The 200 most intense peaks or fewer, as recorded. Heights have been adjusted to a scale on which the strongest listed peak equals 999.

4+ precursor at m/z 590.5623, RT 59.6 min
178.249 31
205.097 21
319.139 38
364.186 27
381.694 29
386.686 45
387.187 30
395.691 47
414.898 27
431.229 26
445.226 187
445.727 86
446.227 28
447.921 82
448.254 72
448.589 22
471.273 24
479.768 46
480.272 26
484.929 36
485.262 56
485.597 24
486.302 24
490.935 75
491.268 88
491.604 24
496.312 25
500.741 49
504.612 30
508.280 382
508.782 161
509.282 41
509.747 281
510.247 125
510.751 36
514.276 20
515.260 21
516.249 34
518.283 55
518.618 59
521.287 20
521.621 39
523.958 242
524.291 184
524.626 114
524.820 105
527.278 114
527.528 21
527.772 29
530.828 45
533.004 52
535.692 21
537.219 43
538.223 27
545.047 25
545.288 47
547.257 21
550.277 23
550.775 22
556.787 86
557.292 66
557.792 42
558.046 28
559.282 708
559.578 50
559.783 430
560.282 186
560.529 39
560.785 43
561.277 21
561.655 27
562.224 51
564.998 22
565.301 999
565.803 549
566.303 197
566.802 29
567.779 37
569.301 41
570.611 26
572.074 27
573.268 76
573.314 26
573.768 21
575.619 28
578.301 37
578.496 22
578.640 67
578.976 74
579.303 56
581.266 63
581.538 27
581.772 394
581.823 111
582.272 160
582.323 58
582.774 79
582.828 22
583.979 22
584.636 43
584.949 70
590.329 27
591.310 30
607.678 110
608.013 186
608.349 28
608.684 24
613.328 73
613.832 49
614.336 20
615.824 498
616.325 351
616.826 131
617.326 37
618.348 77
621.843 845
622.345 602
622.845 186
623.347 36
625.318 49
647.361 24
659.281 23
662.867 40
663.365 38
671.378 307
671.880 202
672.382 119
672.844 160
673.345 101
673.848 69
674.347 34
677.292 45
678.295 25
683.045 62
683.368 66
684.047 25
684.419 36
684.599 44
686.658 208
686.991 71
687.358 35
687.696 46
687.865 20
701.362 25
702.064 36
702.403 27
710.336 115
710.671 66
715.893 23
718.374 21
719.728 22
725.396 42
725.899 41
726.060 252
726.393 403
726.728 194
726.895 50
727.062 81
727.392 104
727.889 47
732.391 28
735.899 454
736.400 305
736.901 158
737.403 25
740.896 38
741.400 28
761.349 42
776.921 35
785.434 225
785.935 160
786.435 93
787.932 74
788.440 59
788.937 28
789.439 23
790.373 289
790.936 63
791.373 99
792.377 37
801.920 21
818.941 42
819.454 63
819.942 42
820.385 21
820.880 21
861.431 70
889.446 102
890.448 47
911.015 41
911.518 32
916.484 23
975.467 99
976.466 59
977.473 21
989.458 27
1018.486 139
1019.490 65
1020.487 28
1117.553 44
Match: KATC[Carbamidomethyl]DTIVEVLNGGDATKPRTL, 90%
PTMs: carbamidomethylation on C4 | Elemental formula: C99H171N29O35S | Matched intensity: 65% | Backbone bonds with an ion: 9 of 21 | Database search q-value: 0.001 | Measured neutral mass: 2358.220 Da | Specificity: one end was not made by the enzyme | Residues whose order the peaks leave open: K1-T6, G14-K18, P19-L22
Peaks accounted for: 565.301 (y(11)++); 621.843 (y(12)++); 559.282 (b(10)++); 622.345 (y(12)++ isotope); 565.803 (y(11)++ isotope); 615.824 (b(11)++); 735.899 (y(14)++); 559.783 (b(10)++ isotope); 508.280 (y(10)++); 616.325 (b(11)++ isotope); 671.378 (y(13)++); 736.400 (y(14)++ isotope); 790.373 (b(7)+); 509.747 (b(9)++); 523.958 (y(15)+++); 785.434 (y(15)++); 671.880 (y(13)++ isotope); 566.303 (y(11)++ 2nd isotope); 445.226 (b(8)++); 560.282 (b(10)++ 2nd isotope); 622.845 (y(12)++ 2nd isotope); 524.291 (y(15)+++ isotope); 508.782 (y(10)++ isotope); 672.844 (b(12)++); 785.935 (y(15)++ isotope); 736.901 (y(14)++ 2nd isotope); 1018.486 (b(9)+); 616.826 (b(11)++ 2nd isotope); 510.247 (b(9)++ isotope); 672.382 (y(13)++ 2nd isotope); 524.626 (y(15)+++ 2nd isotope); 889.446 (b(8)+); 673.345 (b(12)++ isotope); 791.373 (b(7)+ isotope); 786.435 (y(15)++ 2nd isotope); 491.268 (y(14)+++ isotope); 445.727 (b(8)++ isotope); 556.787 (y(11)-NH3++); 447.921 (y(13)+++); 490.935 (y(14)+++); 613.328 (y(12)-NH3++); 448.254 (y(13)+++ isotope); 673.848 (b(12)++ 2nd isotope); 557.292 (y(11)-NH3++ isotope); 1019.490 (b(9)+ isotope); 625.318 (b(18)+++); 500.741 (b(9)-H2O++); 613.832 (y(12)-NH3++ isotope); 395.691 (b(7)++); 890.448 (b(8)+ isotope); 479.768 (y(9)++); 677.292 (b(6)+); 386.686 (b(7)-H2O++); 1117.553 (b(10)+); 560.785 (b(10)++ 3rd isotope); 557.792 (y(11)-NH3++ 2nd isotope); 509.282 (y(10)++ 2nd isotope); 662.867 (y(13)-NH3++); 663.365 (y(13)-NH3++ isotope); 792.377 (b(7)+ 2nd isotope); 617.326 (b(11)++ 3rd isotope); 623.347 (y(12)++ 3rd isotope); 510.751 (b(9)++ 2nd isotope); 776.921 (y(15)-NH3++); 674.347 (b(12)++ 3rd isotope); 387.187 (b(7)-H2O++ isotope); 566.802 (y(11)++ 3rd isotope); 446.227 (b(8)++ 2nd isotope); 1020.487 (b(9)+ 2nd isotope); 414.898 (y(12)+++); 561.655 (y(16)+++); 480.272 (y(9)++ isotope); 701.362 (b(13)++); 737.403 (y(14)++ 3rd isotope); 678.295 (b(6)+ isotope); 486.302 (y(4)+); 491.604 (y(14)+++ 2nd isotope); 659.281 (b(6)-H2O+); 550.277 (b(10)-H2O++); 550.775 (b(10)-H2O++ isotope); 448.589 (y(13)+++ 2nd isotope); 614.336 (y(12)-NH3++ 2nd isotope)

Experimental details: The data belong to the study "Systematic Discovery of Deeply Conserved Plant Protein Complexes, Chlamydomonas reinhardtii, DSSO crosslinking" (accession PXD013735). Sample source (organism): Chlamydomonas reinhardtii. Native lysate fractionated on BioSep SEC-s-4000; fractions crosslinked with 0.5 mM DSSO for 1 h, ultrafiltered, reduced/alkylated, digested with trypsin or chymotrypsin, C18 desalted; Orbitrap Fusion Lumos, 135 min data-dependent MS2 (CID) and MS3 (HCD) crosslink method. Peptides were generated by digestion with chymotrypsin. Spectra from Orbitrap Fusion Lumos, fragmentation method CID.